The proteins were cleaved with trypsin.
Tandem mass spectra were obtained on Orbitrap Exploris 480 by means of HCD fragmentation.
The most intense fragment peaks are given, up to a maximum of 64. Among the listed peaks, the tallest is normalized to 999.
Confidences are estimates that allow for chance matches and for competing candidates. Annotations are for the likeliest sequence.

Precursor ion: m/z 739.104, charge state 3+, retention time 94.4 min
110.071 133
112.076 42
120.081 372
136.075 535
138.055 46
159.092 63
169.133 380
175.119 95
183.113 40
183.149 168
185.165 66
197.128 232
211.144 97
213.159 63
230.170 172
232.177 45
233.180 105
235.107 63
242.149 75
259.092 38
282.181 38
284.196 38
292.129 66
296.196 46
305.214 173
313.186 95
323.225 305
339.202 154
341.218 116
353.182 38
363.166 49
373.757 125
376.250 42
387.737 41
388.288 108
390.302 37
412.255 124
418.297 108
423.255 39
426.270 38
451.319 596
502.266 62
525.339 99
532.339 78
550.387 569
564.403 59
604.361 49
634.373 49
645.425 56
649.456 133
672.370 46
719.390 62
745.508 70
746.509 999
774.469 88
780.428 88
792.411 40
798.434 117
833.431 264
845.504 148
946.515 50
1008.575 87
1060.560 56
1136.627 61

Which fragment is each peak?
ion	m/z
y1	451.32
y2	550.39
y3	649.46
y4	746.51
y4++	373.76
b2	213.16
b3	341.22
b4	412.26
b5	525.34
b8	798.43
b10	1008.58
b11	1136.63
b8-H2O	780.43
a2	185.17
int VP-CO	169.13
int PI-CO	183.15
int VP	197.13
int PI	211.14
int YA	235.11
int LQ	242.15
int QY	292.13
int VPV	296.20
int LQA	313.19
int PIQ	339.20
int QYA	363.17
int LQAL	426.27
int PIQY	502.27
int PIQYAV	672.37
Y immonium	136.08
cleaved tag	305.21

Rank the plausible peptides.
VLQALGSEPIQYAVPVVK(tmtpro)
Estimated probability: 0.99
Lower-ranked matches: n/a

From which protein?
Unconventional myosin-Ic (MYO1C, O00159), residues 910 to 927.

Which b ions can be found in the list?
b2, b3, b4, b5, b8, b10 and b11.

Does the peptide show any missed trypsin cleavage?
It has none.